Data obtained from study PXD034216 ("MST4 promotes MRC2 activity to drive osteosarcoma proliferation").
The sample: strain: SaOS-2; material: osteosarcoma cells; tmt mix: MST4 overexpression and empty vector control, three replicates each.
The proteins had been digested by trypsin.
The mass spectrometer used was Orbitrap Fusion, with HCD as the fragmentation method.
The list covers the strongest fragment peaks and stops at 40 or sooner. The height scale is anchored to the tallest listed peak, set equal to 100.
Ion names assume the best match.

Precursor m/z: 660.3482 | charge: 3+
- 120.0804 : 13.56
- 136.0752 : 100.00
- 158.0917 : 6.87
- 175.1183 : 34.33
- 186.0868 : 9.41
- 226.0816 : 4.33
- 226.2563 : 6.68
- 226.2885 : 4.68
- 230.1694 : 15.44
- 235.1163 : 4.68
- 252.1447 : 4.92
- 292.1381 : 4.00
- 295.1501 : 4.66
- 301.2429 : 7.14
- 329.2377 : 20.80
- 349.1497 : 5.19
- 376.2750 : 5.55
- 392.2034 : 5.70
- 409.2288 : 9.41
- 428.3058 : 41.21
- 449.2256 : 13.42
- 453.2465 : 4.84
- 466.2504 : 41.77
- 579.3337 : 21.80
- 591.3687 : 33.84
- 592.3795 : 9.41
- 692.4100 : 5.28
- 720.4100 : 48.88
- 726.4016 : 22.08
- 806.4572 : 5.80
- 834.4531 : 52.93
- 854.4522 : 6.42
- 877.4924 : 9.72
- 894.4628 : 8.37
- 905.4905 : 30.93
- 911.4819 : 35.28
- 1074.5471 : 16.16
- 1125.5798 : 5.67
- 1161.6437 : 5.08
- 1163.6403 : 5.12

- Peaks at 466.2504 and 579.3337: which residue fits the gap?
  The peaks are 113.0833 apart, matching leucine or isoleucine (L/I) with residue mass 113.0841.

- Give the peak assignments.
  120.08 -> immonium F, 136.08 -> immonium Y, 158.09 -> y1-NH3, 175.12 -> y1, 186.09 -> int. NA, 230.17 -> tag ion, 235.12 -> int. PH, 292.14 -> int. GPH, 295.15 -> y2-NH3, 301.24 -> a1, 329.24 -> b1, 349.15 -> int. NAY, 392.20 -> y3-NH3, 409.23 -> y3, 428.31 -> b2, 449.23 -> y4-NH3, 466.25 -> y4, 579.33 -> y5, 591.37 -> b3, 720.41 -> b4, 726.40 -> y6, 806.46 -> a5, 834.45 -> b5, 854.45 -> y7, 877.49 -> a6, 894.46 -> y8-NH3, 905.49 -> b6, 911.48 -> y8, 1074.55 -> y9, 1125.58 -> b8

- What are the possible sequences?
  #1 [+229.1629]-VVYENAYGQFIGPHR - near certain, 99%

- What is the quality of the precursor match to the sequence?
  The expected m/z is 660.3494, making the error -1.8 ppm.

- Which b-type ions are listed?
  b1, b2, b3, b4, b5, b6 and b8.